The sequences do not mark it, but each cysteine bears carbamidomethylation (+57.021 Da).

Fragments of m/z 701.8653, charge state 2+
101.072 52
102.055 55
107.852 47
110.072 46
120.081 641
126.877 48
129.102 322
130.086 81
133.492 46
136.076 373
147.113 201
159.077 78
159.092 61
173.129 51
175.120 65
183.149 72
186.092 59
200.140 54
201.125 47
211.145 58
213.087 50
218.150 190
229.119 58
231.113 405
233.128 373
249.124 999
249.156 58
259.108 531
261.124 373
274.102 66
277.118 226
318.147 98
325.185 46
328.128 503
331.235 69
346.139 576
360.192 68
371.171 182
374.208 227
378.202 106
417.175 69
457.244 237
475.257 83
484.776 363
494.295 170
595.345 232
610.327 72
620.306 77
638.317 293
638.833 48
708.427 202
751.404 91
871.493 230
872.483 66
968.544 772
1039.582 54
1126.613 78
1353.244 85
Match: EFSAPYLTYIAK (firm)
PTMs: none
Chemical formula: C68H99N13O19
Theoretical neutral mass: 1401.7180 Da
Mass error: -1.4 ppm
Intensity explained: 76%
Cleavages seen: 10 of 11
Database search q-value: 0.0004
From protein: Uroporphyrinogen decarboxylase (SMACR_04821, A0A8S8ZYJ6)
Location: 259-270
Residues whose order the peaks leave open: E1-F2
Peak annotations:
249.124,a(2)
968.544,y(8)
120.081,immonium F
346.139,b(3)-H2O
259.108,b(2)-H2O
136.076,immonium Y
233.128,int(PY-CO)
261.124,int(PY)
484.776,y(8)²⁺
129.102,y(1)-H2O
638.317,int(PYLTY)
595.345,y(5)
871.493,y(7)
374.208,int(PYL)
277.118,b(2)
708.427,y(6)
147.113,y(1)
218.150,y(2)
494.295,y(4)
378.202,int(YLT)
751.404,int(PYLTYI)
475.257,int(PYLT)
130.086,y(1)-NH3
1126.613,y(10)
159.077,int(SA)
417.175,b(4)-H2O
331.235,y(3)
360.192,int(YLT-H2O)
102.055,a(1)
1039.582,y(9)
200.140,y(2)-H2O
201.125,y(2)-NH3

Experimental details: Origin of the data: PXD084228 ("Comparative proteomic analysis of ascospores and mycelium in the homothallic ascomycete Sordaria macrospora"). Sample organism: Sordaria macrospora. The study compares the proteomes of wild-type Sordaria macrospora sexual spores (ascospores) and vegetative mycelium to understand spore stress resistance. Three biological replicates per stage were analysed by label-free quantitative LC-MS after gel fractionation of each sample. Enzymatic digestion was performed using trypsin. Fragmentation: HCD; instrument: Q Exactive HF.